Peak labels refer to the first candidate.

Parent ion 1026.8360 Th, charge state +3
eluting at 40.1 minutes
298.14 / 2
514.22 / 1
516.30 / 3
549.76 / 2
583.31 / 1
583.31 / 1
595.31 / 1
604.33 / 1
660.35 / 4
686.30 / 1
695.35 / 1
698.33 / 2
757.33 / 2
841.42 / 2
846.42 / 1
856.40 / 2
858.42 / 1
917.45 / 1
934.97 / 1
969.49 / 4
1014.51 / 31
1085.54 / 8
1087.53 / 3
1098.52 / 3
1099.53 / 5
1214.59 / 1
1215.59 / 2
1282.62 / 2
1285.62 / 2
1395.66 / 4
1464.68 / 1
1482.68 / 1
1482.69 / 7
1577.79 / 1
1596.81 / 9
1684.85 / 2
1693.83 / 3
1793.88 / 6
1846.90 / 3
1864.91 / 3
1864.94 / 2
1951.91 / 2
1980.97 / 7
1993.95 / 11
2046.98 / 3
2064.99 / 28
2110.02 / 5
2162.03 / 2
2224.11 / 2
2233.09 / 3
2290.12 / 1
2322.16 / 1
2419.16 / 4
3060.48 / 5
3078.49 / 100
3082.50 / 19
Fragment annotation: 516.30 = y_4, 660.35 = y_6, 846.42 = y_8, 917.45 = y_9, 1014.51 = y_10, 1085.54 = y_11, 1214.59 = y_12, 1285.62 = y_13, 1596.81 = y_16, 1980.97 = y_20, 2110.02 = y_21, 2322.16 = y_23, 686.30 = b_6, 757.33 = b_7, 856.40 = b_8, 969.49 = b_9, 1098.52 = b_10, 549.76 = b_10²⁺, 1395.66 = b_13, 698.33 = b_13²⁺, 1482.69 = b_14, 1793.88 = b_17, 1864.91 = b_18, 1993.95 = b_19, 2064.99 = b_20, 2162.03 = b_21, 2233.09 = b_22, 2290.12 = b_23, 2419.16 = b_24, 1464.68 = b_14-H2O, 1846.90 = b_18-H2O, 2046.98 = b_20-H2O, 3078.49 = parent, 298.14 = internal-PEA, 583.31 = internal-PLTAEA, 595.31 = internal-PEASPL, 1215.59 = y_12+i
What it could be:
* GERDPMAVIEPEASPLTAEAPAGEGSPMLR: very high, 99%
Calculated mass: 3077.4798 Da; Precursor error: +2.1 ppm; Explained intensity: 83%; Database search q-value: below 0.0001; Neutral mass: 3077.486 Da

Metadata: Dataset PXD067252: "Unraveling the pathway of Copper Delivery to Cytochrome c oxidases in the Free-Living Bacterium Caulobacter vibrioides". The sample analysed here came from Caulobacter vibrioides NA1000. Recorded for this sample: strain: NA1000; material: whole cells. Digested with trypsin. The instrument was timsTOF Pro.